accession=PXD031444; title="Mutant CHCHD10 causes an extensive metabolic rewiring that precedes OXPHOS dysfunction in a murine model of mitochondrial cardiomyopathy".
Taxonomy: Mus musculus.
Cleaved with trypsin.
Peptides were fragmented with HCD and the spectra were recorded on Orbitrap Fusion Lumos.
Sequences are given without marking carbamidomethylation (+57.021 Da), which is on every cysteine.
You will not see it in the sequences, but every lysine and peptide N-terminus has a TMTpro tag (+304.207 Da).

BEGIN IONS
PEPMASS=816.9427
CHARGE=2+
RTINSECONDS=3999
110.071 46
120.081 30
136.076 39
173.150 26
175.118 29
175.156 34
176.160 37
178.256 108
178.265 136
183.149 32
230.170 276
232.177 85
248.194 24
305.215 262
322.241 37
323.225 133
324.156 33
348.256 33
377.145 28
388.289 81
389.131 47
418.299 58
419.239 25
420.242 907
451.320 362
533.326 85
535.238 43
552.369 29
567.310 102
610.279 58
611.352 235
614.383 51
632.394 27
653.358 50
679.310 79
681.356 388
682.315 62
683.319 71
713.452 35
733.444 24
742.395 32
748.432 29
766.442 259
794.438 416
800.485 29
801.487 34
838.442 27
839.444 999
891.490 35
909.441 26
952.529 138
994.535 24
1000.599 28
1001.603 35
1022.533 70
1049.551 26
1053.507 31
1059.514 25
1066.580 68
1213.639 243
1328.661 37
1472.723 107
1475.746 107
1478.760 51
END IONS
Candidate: N(+0.98)FNLPMCK
Confidence: 99%
Modified residues: deamidation on N1; Theoretical neutral mass: 1631.8661 Da; Share of listed intensity explained: 66%; Cleavages seen: 7 of 7; Neutral mass: 1631.871 Da
Marked peaks:
- immonium F, 120.081
- whole tag, 305.215
- int. PMC, 389.131
- b1, 420.242
- y1, 451.320
- b2, 567.310
- y2, 611.352
- a3, 653.358
- b3, 681.356
- y3, 742.395
- a4, 766.442
- b4, 794.438
- y4, 839.444
- b5, 891.490
- y5, 952.529
- a6, 994.535
- b6, 1022.533
- y6-NH3, 1049.551
- y6, 1066.580
- y7, 1213.639